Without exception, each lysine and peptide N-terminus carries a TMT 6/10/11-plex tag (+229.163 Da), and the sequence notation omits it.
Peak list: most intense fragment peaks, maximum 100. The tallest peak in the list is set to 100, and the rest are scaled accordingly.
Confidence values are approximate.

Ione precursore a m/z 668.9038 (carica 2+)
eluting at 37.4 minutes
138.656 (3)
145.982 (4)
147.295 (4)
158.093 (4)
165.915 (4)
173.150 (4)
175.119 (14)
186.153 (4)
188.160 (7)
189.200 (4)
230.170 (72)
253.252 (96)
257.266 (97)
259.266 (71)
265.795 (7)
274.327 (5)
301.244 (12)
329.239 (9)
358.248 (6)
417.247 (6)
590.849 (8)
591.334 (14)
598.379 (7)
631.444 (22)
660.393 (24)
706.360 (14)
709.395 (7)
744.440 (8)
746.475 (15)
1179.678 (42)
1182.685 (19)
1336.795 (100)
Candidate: VFDDKVR [probable]
Elemental formula: C55[13C]8H103N13[15N]2O16
Precursor error: +1.1 ppm
Matched intensity: 42%
Cleavages seen: 4 of 6
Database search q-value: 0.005
Observed mass: 1335.793 Da
Stretches of unproven order: F2-D3, K5-V6
What each peak is: [(158.093, "y1-NH3"), (175.119, "y1"), (230.170, "intact tag"), (301.244, "a1"), (329.239, "b1"), (591.334, "b3"), (631.444, "y3"), (660.393, "parent-NH3^2"), (706.360, "b4"), (746.475, "y4"), (1336.795, "parent")]

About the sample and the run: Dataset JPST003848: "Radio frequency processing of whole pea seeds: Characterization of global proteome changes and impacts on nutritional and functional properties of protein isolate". The material is from Lathyrus oleraceus subsp. oleraceus. Recorded for this sample: material: seed protein isolate. Proteins were cut into peptides with trypsin. Acquisition was done on Q Exactive.